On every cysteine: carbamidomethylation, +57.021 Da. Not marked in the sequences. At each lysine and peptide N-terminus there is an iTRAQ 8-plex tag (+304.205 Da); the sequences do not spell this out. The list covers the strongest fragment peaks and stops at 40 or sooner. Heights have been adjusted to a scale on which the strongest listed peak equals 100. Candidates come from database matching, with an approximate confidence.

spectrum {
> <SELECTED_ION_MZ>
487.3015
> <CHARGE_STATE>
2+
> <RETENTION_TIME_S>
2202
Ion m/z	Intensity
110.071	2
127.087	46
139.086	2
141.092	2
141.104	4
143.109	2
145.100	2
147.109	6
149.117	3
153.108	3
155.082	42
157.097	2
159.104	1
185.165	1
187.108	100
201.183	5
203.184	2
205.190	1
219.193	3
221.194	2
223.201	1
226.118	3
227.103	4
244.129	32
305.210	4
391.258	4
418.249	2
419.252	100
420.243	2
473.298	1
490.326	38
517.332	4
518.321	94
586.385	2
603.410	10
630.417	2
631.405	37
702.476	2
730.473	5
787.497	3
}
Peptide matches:
1) NVIVGPA 95%
PTMs: only the fixed ones
Elemental formula: C37[13C]7H76N11[15N]O12
Precursor mass error: -2.7 ppm
Share of listed intensity explained: 90%
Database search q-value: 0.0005
Precursor neutral mass: 972.588 Da
Stretches of unproven order: P6-A7
Assigned peaks: 127.087 = internal-GP-CO; 155.082 = internal-GP; 157.097 = internal-VG; 187.108 = y2; 226.118 = y3-H2O; 244.129 = y3; 305.210 = tag ion; 391.258 = a1; 419.252 = b1; 490.326 = a2; 518.321 = b2; 603.410 = a3; 631.405 = b3; 702.476 = a4; 730.473 = b4; 787.497 = b5

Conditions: Derived from Capra hircus. Experimental condition: strain: Anhui white goat; material: ovary; itraq mix: prepubertal and pubertal ovaries. Protease: trypsin. Run on Q Exactive HF.